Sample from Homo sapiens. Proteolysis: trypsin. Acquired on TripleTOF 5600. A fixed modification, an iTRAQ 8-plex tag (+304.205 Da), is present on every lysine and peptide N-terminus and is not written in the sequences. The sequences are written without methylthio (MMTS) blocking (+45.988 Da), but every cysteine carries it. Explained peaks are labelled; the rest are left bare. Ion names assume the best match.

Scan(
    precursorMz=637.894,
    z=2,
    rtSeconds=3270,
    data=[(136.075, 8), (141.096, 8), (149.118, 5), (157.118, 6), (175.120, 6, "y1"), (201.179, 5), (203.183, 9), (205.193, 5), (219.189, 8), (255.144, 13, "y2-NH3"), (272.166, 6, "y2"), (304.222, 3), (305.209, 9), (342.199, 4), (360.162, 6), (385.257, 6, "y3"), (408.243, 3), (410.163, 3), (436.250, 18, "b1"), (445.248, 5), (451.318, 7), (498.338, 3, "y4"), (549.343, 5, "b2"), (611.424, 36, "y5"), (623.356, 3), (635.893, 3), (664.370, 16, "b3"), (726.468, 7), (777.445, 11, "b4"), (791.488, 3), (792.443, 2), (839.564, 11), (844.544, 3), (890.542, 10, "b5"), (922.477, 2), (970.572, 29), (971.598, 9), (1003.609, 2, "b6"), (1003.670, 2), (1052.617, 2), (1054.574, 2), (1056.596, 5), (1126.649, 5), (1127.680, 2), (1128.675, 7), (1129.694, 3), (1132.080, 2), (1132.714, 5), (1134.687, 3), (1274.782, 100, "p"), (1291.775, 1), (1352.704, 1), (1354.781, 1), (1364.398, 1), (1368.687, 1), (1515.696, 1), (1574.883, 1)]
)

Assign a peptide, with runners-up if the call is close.
MIDLIIPR
ID confidence: high

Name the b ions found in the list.
b1, b2, b3, b4, b5 and b6.